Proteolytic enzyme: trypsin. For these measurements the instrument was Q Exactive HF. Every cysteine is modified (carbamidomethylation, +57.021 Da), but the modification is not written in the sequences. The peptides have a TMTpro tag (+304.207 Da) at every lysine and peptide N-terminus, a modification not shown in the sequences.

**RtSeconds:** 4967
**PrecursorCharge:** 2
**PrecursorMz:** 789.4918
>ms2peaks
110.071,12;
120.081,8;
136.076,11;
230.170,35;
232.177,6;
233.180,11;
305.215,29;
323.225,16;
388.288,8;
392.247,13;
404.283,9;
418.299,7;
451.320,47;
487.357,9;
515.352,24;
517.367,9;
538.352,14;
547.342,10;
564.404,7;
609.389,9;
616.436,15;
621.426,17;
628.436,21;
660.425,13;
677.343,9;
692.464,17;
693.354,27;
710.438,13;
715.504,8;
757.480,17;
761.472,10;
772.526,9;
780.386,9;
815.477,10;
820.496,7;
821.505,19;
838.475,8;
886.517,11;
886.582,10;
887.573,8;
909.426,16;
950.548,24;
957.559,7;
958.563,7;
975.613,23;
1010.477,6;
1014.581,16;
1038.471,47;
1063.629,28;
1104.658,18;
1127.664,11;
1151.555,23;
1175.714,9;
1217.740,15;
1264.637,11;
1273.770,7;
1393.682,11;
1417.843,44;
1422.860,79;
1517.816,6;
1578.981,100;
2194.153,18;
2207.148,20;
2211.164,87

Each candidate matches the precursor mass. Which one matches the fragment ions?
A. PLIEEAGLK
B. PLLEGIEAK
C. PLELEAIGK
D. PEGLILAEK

PLIEEAGLK, choice A.

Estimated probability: 99%
Peaks accounted for:
* 451.320 = y1
* 564.404 = y2
* 621.426 = y3
* 692.464 = y4
* 821.505 = y5
* 950.548 = y6
* 1063.629 = y7
* 515.352 = b2
* 628.436 = b3
* 757.480 = b4
* 886.517 = b5
* 957.559 = b6
* 1014.581 = b7
* 1127.664 = b8
* 487.357 = a2
* 305.215 = cleaved tag
* 958.563 = b6 isotope